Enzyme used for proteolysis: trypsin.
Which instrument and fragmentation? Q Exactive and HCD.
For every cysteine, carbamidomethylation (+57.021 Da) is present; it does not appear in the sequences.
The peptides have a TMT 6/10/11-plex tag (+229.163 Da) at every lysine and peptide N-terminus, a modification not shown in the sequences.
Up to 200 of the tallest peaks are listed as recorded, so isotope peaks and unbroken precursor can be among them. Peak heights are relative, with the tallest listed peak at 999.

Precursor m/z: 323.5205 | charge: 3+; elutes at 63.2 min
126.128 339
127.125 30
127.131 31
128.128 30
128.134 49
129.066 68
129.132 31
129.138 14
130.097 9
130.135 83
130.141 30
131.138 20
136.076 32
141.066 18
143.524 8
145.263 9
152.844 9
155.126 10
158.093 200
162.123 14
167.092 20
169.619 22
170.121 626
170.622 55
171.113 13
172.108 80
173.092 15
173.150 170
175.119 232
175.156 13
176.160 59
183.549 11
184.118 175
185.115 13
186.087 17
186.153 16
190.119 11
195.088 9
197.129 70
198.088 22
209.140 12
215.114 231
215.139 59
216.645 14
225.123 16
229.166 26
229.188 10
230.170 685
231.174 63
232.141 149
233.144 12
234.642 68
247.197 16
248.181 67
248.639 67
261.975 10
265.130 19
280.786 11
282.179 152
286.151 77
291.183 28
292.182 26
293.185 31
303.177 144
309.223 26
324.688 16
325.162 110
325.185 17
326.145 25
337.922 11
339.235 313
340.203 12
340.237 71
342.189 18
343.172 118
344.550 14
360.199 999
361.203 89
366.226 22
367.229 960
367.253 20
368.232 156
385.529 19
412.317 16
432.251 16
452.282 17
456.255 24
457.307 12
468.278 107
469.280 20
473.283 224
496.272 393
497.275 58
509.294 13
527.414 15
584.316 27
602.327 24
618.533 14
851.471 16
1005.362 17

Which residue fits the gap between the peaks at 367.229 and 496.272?
Observed difference: 129.043. Matching residue: glutamate (E). Residue mass: 129.043.

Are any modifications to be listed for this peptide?
None.

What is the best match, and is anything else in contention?
HELGAGR
Reliability: 99%

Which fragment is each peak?
175.119: y1
232.141: y2
303.177: y3
360.199: y4
473.283: y5
602.327: y6
367.229: b1
184.118: b1(2+)
496.272: b2
248.639: b2(2+)
158.093: y1-NH3
215.114: y2-NH3
286.151: y3-NH3
342.189: y4-H2O
343.172: y4-NH3
456.255: y5-NH3
584.316: y6-H2O
339.235: a1
468.278: a2
129.066: internal-GA
171.113: internal-LG
186.087: internal-GAG
230.170: intact tag
126.128: reporter
127.125: reporter
127.131: reporter
128.128: reporter
128.134: reporter
129.132: reporter
129.138: reporter
130.135: reporter
130.141: reporter
131.138: reporter
231.174: intact tag M+1
233.144: y2 M+1
340.237: a1 M+1
361.203: y4 M+1
368.232: b1 M+1
469.280: a2 M+1
497.275: b2 M+1